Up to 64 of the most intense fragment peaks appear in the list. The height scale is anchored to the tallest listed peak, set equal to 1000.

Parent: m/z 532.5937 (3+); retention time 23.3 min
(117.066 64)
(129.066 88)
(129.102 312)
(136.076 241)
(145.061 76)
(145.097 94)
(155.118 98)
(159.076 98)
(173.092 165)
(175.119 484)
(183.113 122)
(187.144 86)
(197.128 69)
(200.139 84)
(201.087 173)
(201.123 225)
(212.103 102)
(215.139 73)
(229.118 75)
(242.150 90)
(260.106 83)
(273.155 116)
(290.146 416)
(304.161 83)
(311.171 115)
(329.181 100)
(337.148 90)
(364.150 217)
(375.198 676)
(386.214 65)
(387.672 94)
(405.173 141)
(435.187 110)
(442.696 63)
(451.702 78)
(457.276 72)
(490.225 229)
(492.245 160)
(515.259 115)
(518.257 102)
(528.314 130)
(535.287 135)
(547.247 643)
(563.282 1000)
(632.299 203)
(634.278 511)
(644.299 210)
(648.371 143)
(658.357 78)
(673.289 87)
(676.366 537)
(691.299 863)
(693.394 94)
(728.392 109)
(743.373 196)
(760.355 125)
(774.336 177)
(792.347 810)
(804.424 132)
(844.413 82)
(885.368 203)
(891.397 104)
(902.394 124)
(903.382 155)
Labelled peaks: 117.066 int GS-28; 136.076 imm. Y; 145.061 int GS; 159.076 int TG; 173.092 int AE-28; 175.119 y1; 183.113 b2-17; 200.139 b2; 201.087 int AE; 242.150 int LQ; 304.161 y2; 311.171 b3-18; 329.181 b3; 337.148 y7-18(2+); 364.150 int AEY; 375.198 y3; 387.672 y8-18(2+); 435.187 int AEYA; 451.702 y9-18(2+); 490.225 y4; 492.245 b4; 535.287 a5; 547.247 y5; 563.282 b5; 634.278 y6; 648.371 a6; 658.357 b6-18; 673.289 y7-18; 676.366 b6; 691.299 y7; 774.336 y8-18; 792.347 y8; 804.424 b7; 902.394 y9-18; 903.382 y9-17
Possible sequences: {"KAEYALQTGSGDAER": "confident, 99%"}
Mods: none; Calculated mass: 1594.7587 Da; Mass error: +0.3 ppm; Intensity explained: 70%; Bonds covered: 13 of 14; Order taken from the database: K1-A2

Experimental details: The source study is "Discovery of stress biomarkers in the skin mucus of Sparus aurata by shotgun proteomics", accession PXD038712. The specimen is from Sparus aurata. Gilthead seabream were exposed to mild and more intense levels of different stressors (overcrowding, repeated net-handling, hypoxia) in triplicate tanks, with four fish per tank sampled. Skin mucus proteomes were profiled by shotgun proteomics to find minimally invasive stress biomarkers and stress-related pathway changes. Conditions of this sample: material: skin mucus; treatment: hypoxia. Proteins were digested with trypsin. These spectra were measured on Q Exactive.